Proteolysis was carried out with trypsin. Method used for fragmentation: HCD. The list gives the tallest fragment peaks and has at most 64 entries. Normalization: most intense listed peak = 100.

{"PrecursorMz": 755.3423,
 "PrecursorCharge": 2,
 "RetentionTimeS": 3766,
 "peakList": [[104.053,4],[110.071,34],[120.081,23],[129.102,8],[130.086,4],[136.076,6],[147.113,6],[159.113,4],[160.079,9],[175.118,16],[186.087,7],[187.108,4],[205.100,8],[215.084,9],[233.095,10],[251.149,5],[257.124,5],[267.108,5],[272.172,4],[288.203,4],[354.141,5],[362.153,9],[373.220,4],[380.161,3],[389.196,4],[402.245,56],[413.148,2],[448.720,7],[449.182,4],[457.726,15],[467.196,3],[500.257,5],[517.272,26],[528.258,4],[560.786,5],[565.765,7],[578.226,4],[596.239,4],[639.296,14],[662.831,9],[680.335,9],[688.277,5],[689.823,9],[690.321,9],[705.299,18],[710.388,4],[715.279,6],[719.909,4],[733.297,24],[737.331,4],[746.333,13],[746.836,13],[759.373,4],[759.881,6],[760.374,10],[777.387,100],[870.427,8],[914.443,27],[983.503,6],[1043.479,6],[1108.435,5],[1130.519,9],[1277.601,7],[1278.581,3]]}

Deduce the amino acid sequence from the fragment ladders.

The precursor at m/z 755.3423 with charge 2+ has a neutral mass of 1508.670 Da.

y-ion ladder, read starting at the C-terminus, from H2O plus a proton (19.018):
y1 175.118: +156.100 = R
y2 288.203: +113.085 = L/I
y3 402.245: +114.042 = N
y4 517.272: +115.027 = perhaps D
y5 680.335: +163.063 = Y
y6 777.387: +97.052 = P
y7 914.443: +137.056 = H
y8 1043.479: +129.036 = E
y9 1130.519: +87.040 = S
y10 1277.601: +147.082 = F
Going from the last y ion to the whole peptide (MH+): 232.08 = a gap, perhaps M + T

The b-ion series, read from the N-terminus, with a start of 1.007 (one proton):
b2 233.095: +232.088 = a gap, perhaps M + T
b3 380.161: +147.066 = F
b4 467.196: +87.035 = S
b5 596.239: +129.043 = E
b6 733.297: +137.058 = H
b(n) 1108.435: +375.138 = a gap, left open
Subtract the last b ion from the whole peptide (MH+, less water): 383.23 = a gap, left open

Result: <232.088>FSEHPY<115.027>NLR, incomplete where a mass is shown. Mass does not tell L from I, so L stands for either.

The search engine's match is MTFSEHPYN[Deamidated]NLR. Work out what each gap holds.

Gap 232.088 -> MT (232.088)
Gap 115.027 -> N[Deamidated] (115.027)
Total: 1508.672 Da calculated, 1508.670 Da from the precursor.

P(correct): 99%
Matched peaks:
* 104.053 = Imm-M
* 110.071 = Imm-H
* 120.081 = Imm-F
* 136.076 = Imm-Y
* 175.118 = y1
* 205.100 = a2
* 215.084 = b2-H2O
* 233.095 = b2
* 267.108 = internal EH
* 288.203 = y2
* 354.141 = internal SEH
* 362.153 = b3-H2O
* 380.161 = b3
* 389.196 = y6++
* 402.245 = y3
* 449.182 = b4-H2O
* 457.726 = y7++
* 467.196 = b4
* 517.272 = y4
* 565.765 = y9++
* 578.226 = b5-H2O
* 596.239 = b5
* 639.296 = y10++
* 680.335 = y5
* 689.823 = y11++
* 690.321 = y11++ isotope
* 705.299 = a6
* 715.279 = b6-H2O
* 733.297 = b6
* 746.333 = prec-H2O++
* 746.836 = prec-NH3++
* 777.387 = y6
* 914.443 = y7
* 1043.479 = y8
* 1108.435 = b9
* 1130.519 = y9
* 1277.601 = y10